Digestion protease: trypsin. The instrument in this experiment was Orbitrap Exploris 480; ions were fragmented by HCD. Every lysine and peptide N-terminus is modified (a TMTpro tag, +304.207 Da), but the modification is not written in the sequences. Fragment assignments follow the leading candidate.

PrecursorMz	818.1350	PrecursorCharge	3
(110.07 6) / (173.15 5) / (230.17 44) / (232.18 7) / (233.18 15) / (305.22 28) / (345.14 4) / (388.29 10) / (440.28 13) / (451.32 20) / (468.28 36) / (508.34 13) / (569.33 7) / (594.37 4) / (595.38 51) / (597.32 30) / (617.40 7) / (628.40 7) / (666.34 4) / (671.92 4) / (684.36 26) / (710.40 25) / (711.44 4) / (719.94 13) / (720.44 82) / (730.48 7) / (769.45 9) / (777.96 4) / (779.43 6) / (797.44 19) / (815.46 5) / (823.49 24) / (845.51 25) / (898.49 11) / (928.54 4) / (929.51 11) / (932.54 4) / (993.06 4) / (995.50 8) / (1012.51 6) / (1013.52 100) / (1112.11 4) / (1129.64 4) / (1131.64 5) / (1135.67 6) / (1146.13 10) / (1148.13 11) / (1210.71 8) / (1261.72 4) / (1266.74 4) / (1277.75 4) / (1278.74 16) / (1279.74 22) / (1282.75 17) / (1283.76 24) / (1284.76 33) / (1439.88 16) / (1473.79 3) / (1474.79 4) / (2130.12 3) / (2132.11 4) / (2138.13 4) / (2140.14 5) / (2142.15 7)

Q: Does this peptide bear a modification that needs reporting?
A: Modifications to report: none.

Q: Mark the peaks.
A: {"451.32": "y1", "508.34": "y2", "595.38": "y3", "710.40": "y4", "823.49": "y5", "628.40": "y6++", "671.92": "y7++", "1439.88": "y8", "720.44": "y8++", "777.96": "y9++", "928.54": "y12++", "993.06": "y13++", "468.28": "b1", "597.32": "b2", "684.36": "b3", "797.44": "b4", "898.49": "b5", "1013.52": "b6", "815.46": "b9++", "929.51": "b11++", "711.44": "y8-H2O++", "769.45": "y9-NH3++", "666.34": "b3-H2O", "779.43": "b4-H2O", "995.50": "b6-H2O", "440.28": "a1", "569.33": "a2", "617.40": "internal PSK", "730.48": "internal PSKL", "845.51": "internal PSKLD", "932.54": "internal PSKLDS", "305.22": "whole tag"}

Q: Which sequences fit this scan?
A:
1. YESLTDPSKLDSGK (confidence 99%)

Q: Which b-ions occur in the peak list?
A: b1, b2, b3, b4, b5, b6, b9 and b11.

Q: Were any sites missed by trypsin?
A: 1 missed: after K9.

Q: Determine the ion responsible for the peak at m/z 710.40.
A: m/z 710.40, ion y4, the last 4 residues (DSGK), charge 1+.

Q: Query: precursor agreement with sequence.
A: That is an error of +6.2 ppm, since the calculated m/z is 818.1299.